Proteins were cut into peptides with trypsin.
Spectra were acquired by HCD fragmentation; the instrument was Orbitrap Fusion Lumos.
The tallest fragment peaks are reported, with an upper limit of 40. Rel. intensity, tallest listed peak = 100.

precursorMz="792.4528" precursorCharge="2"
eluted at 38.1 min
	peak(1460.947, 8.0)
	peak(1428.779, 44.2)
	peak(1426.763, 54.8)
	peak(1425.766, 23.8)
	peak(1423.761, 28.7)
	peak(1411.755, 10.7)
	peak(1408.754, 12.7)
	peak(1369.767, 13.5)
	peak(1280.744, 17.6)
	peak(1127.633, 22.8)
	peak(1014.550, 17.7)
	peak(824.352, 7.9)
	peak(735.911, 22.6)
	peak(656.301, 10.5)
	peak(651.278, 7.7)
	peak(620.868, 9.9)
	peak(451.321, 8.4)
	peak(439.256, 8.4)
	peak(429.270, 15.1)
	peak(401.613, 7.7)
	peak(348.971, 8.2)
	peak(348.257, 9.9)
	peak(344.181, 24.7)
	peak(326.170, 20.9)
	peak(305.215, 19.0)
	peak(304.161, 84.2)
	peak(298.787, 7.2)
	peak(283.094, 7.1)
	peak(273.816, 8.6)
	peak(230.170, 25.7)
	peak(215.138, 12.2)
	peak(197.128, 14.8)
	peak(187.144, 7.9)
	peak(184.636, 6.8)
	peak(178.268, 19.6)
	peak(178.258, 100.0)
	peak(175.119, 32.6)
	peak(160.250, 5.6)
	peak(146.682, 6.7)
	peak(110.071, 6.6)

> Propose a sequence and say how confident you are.
ITELLYK[+304.2071]DER (prob. 0.99)

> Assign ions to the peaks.
175.119 → y1
187.144 → a2
197.128 → b2-H2O
215.138 → b2
304.161 → y2
305.215 → cleaved tag
326.170 → b3-H2O
344.181 → b3
439.256 → b4-H2O
620.868 → y7++
735.911 → y9++
1014.550 → y5
1127.633 → y6
1280.744 → b8
1369.767 → y8

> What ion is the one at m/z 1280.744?
m/z 1280.744 represents b8, namely the first 8 residues (ITELLYKD), charge 1+.

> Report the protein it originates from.
Leucine-rich PPR motif-containing protein, mitochondrial (Lrpprc, Q6PB66), residues 559 to 568.

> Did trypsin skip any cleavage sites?
1: after K7.